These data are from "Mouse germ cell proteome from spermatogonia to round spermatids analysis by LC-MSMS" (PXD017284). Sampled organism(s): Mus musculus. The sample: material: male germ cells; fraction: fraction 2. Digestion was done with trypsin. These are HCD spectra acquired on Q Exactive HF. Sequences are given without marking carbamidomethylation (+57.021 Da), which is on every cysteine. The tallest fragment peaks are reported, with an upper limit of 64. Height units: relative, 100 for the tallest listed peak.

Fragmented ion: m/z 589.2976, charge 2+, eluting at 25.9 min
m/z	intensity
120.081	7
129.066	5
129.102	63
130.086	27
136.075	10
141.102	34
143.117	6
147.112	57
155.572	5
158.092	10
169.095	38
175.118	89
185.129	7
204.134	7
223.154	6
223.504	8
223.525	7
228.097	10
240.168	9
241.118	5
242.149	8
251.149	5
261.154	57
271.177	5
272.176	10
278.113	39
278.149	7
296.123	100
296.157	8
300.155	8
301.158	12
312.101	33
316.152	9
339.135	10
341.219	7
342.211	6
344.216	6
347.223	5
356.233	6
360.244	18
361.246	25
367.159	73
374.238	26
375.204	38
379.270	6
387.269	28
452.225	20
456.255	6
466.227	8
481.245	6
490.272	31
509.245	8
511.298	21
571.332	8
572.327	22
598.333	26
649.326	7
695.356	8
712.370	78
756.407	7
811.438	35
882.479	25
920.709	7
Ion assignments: {"147.11": "y(1)", "204.13": "y(2)", "261.15": "y(3)", "374.24": "y(4)", "511.30": "y(5)", "598.33": "y(6)", "712.37": "y(7)", "811.44": "y(8)", "882.48": "y(9)", "490.27": "y(10)++", "296.12": "b(3)", "367.16": "b(4)", "466.23": "b(5)", "129.10": "y(1)-H2O", "130.09": "y(1)-NH3", "278.11": "b(3)-H2O", "141.10": "PA-CO internal", "169.10": "PA internal", "223.15": "HI-CO internal", "251.15": "HI internal", "452.23": "NSHI internal"}
Ranking:
1. (-17.03)-QSPAVNSHIGGK, 0.99
PTMs: cyclisation to pyroglutamate on the N-terminus
Precursor mass error: -6.9 ppm
Matched intensity: 60%
Cleavages seen: 10 of 11
Source protein: Integrator complex subunit 6 (Ints6, Q6PCM2)
Location: 668-679
Organism: Mus musculus
Precursor neutral mass: 1176.581 Da
Stretches of unproven order: Q1-S2